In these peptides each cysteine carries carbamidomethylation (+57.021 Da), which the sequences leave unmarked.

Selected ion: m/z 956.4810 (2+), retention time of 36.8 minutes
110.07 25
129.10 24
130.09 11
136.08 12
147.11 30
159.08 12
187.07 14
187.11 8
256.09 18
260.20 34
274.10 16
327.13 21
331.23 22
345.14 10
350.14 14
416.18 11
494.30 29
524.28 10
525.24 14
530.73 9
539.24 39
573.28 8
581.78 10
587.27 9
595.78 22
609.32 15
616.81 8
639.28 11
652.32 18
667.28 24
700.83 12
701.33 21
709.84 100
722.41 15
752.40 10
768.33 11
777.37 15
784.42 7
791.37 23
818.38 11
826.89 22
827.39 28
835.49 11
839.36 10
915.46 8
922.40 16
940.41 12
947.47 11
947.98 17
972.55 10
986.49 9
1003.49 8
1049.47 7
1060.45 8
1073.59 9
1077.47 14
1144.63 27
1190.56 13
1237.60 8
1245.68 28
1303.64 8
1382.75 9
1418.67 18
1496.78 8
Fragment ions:
y1 +K: 147.11
y2 +L: 260.20
y3 +A: 331.23
y4 +Y: 494.30
y5 +D: 609.32
y6 +L: 722.41
y7 +L: 835.49
y8 +H: 972.55
y9 +T: 1073.59
y10 +A: 1144.63
y11 +T: 1245.68
y12 +H: 1382.75
y13 +N: 1496.78
y14^2 +A: 784.42
b2 +DA: 187.07
b3 +S: 274.10
b4 +A: 345.14
b5 +A: 416.18
b7 +NH: 667.28
b8 +T: 768.33
b9 +A: 839.36
b10 +T: 940.41
b11 +H: 1077.47
b11^2: 539.24
b12 +L: 1190.56
b12^2: 595.78
b13 +L: 1303.64
b13^2: 652.32
b14 +D: 1418.67
b14^2: 709.84
b15^2 +Y: 791.37
b16^2 +A: 826.89
y1-18: 129.10
y1-17: 130.09
b3-18: 256.09
b4-18: 327.13
b10-18: 922.40
b11-17: 1060.45
b12-17^2: 587.27
b14-18^2: 700.83
b14-17^2: 701.33
b16-17^2: 818.38
a2: 159.08
a7: 639.28
a11: 1049.47
precursor-18^2: 947.47
precursor-17^2: 947.98
internal-DYA: 350.14
immonium H: 110.07
immonium Y: 136.08
b16^2 iso1: 827.39
Putative peptide: DASAANHTATHLLDYALK
Match confidence: secure, 99%
PTMs: none | Calculated mass: 1910.9486 Da | Mass error: -0.6 ppm | Explained intensity: 88% | Bonds covered: 16 of 17 | Source protein: Alanine--tRNA ligase (alaS, A0AAD1BIR5) | Location: 585-602 | Organism: Prevotella intermedia | Order not fixed by the main ion series: D1-A2

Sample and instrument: This sample is of Prevotella intermedia ATCC 25611 = DSM 20706 origin. Recorded for this sample: strain: ATCC 25611; medium: brain-heart infusion and tryptic soy broth with hemin, vitamin K and cysteine; time: 24 h growth. Enzymatic digestion was performed using trypsin. Analysis was carried out on Orbitrap Fusion Lumos.